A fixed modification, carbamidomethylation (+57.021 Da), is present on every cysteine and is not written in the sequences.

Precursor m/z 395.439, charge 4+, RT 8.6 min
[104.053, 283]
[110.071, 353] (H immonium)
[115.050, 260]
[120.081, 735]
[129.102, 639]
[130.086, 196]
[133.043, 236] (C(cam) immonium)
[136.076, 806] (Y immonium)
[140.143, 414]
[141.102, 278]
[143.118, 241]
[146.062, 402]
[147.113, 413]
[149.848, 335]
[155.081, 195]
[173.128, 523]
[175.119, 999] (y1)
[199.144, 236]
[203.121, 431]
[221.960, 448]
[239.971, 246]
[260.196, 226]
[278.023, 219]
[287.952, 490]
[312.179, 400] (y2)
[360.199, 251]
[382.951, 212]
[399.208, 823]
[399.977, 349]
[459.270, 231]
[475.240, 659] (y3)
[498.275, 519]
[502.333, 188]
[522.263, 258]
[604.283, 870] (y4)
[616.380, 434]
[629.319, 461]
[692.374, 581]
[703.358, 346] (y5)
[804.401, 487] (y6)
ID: DGLCSK(gg)TVEYHR (prob. 99%)
Elemental formula: C65H103N21O23S | Share of listed intensity explained: 31% | Backbone bonds with an ion: 6 of 11

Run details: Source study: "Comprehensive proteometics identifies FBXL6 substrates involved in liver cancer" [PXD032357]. Sampled organism(s): Mus musculus. Conditions of this sample: material: liver tissue; health: hepatocellular carcinoma. The enzyme used for digestion was trypsin. Instrument: Orbitrap Fusion (fragmentation by HCD).